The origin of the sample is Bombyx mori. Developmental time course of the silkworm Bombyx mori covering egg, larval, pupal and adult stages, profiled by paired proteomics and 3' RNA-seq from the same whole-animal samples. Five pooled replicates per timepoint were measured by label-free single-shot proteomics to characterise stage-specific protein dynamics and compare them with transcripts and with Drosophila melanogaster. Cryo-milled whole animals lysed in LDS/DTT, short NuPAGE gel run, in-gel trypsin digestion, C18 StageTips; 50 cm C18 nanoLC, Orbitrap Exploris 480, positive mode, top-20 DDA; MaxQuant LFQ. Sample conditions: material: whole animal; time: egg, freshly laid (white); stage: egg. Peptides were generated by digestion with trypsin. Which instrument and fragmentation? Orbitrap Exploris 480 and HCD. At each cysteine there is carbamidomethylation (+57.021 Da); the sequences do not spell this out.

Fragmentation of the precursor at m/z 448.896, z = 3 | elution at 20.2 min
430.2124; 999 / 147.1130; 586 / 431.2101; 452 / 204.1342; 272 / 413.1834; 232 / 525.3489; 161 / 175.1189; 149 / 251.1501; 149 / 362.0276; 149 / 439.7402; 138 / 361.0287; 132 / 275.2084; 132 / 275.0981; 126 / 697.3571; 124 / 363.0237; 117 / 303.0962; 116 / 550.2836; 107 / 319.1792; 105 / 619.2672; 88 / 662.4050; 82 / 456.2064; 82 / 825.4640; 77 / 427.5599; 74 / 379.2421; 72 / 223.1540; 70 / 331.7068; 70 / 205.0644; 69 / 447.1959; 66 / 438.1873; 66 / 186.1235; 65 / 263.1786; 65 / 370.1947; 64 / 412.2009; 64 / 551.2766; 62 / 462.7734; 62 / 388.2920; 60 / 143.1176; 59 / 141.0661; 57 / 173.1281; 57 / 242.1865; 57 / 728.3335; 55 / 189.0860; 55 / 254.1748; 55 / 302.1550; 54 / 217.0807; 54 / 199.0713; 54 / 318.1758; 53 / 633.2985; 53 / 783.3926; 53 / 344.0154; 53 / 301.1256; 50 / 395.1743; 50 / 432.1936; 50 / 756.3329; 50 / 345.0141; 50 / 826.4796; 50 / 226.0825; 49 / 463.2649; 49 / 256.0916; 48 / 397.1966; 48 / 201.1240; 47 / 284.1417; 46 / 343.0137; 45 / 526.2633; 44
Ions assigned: 147.1130 y1+, 525.3489 y4+, 275.2084 y2+, 619.2672 b6-CH4SO+, 662.4050 y5+, 456.2064 b5-CH4SO+, 825.4640 y6+, 427.5599 prec-CH4SO+++, 331.7068 y5++, 205.0644 b2+, 263.1786 y4++, 462.7734 y7++, 388.2920 y3+, 141.0661 b2-CH4SO+, 756.3329 b7-CH4SO+
Putative peptide: M[+15.9949]GSEVYHHLKK - 99%
Formula: C59H93N17O17S | Calculated mass: 1343.6656 Da | Explained intensity: 25%